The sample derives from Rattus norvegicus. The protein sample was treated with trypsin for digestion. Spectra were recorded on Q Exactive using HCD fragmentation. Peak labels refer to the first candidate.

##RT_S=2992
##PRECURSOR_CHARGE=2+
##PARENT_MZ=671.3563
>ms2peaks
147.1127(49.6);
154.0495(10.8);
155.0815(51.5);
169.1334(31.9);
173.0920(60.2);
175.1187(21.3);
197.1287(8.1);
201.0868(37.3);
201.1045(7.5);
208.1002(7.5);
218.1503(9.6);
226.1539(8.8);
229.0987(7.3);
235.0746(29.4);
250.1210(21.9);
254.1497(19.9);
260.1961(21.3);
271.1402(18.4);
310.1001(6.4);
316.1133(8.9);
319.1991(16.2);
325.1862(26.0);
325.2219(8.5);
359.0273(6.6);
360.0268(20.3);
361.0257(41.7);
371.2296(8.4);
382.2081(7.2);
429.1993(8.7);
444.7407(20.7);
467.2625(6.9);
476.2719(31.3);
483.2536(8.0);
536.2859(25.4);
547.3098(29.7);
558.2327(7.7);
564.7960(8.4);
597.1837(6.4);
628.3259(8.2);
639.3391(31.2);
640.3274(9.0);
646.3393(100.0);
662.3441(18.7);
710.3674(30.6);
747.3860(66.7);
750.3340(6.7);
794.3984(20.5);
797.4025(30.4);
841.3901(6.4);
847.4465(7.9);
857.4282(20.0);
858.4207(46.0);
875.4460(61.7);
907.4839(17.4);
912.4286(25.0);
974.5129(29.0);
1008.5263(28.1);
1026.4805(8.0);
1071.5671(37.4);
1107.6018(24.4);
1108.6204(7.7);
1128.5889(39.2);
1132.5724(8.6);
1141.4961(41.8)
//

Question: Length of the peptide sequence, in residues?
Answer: It contains 14 residues.

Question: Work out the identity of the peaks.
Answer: 147.1127 -> y1; 218.1503 -> y2; 319.1991 -> y3; 646.3393 -> y6; 747.3860 -> y7; 875.4460 -> y8; 974.5129 -> y9; 1071.5671 -> y10; 536.2859 -> y10++; 1128.5889 -> y11; 564.7960 -> y11++; 271.1402 -> b4; 467.2625 -> b6; 628.3259 -> y6-H2O; 857.4282 -> y8-H2O; 858.4207 -> y8-NH3; 662.3441 -> prec-H2O++; 254.1497 -> int. VGP; 325.1862 -> int. PVQ; 382.2081 -> int. GPVQ; 429.1993 -> int. TPTE

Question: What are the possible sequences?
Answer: GGVGPVQTPTETAK, probability 99%
Apparently also in the isolation window: AEDNDSYASEIK (2+), giving 201.0868 -> b2; 260.1961 -> y2; 316.1133 -> b3; 476.2719 -> y4; 547.3098 -> y5; 710.3674 -> y6; 797.4025 -> y7; 912.4286 -> y8; 1141.4961 -> y10